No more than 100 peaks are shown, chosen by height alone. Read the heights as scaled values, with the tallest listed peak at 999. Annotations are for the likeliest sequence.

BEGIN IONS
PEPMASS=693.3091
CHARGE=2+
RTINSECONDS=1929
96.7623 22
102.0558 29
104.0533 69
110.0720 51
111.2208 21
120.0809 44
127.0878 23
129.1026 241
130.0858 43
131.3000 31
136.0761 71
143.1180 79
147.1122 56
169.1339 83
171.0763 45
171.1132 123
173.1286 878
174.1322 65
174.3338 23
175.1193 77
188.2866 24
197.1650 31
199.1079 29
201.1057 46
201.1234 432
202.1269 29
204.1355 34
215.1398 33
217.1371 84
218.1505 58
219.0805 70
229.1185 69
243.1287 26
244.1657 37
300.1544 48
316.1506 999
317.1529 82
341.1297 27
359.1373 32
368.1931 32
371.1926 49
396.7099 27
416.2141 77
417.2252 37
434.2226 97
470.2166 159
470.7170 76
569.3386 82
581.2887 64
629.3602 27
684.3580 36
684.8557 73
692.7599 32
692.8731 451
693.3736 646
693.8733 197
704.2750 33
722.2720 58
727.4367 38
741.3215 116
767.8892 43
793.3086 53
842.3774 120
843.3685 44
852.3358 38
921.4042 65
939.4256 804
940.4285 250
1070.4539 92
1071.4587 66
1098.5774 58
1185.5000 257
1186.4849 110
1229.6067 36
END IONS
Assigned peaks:
  147.1122 y1+
  218.1505 y2+
  434.2226 y4+
  581.2887 y5+
  741.3215 y6+
  842.3774 y7+
  939.4256 y8+
  470.2166 y8++
  1070.4539 y9+
  1185.5000 y10+
  201.1234 b2+
  316.1506 b3+
  129.1026 y1-H2O+
  130.0858 y1-NH3+
  416.2141 y4-H2O+
  921.4042 y8-H2O+
  173.1286 a2+
  171.1132 int(PT-CO)
  199.1079 int(PT)
  229.1185 int(LD)
  341.1297 int(PTC[Carbamidomethyl]-H2O)
  359.1373 int(PTC[Carbamidomethyl])
  102.0558 imm(E)
  104.0533 imm(M)
  120.0809 imm(F)
  174.1322 a2+ 13C
  202.1269 b2+ 13C
  317.1529 b3+ 13C
  470.7170 y8++ 13C
  940.4285 y8+ 13C
  1071.4587 y9+ 13C
Likeliest peptide: SLDMPTC[Carbamidomethyl]FSEAK
How sure: high, 99%
Mods: carbamidomethylation on C7
Molecular formula: C58H92N14O21S2
Explained intensity: 64%
From protein: Alcohol dehydrogenase, iron-dependent (ANACAC_01728, B0MDT5)
Location: 340-351
Species: Anaerostipes caccae
Precursor neutral mass: 1384.604 Da

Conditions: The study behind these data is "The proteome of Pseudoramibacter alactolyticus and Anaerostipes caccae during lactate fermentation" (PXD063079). Species in the dataset: Anaerostipes caccae and Pseudoramibacter alactolyticus. Sample details: material: cells; time: mid-exponential phase. Proteins were proteolysed with trypsin. Instrument: Q Exactive; fragmentation: HCD.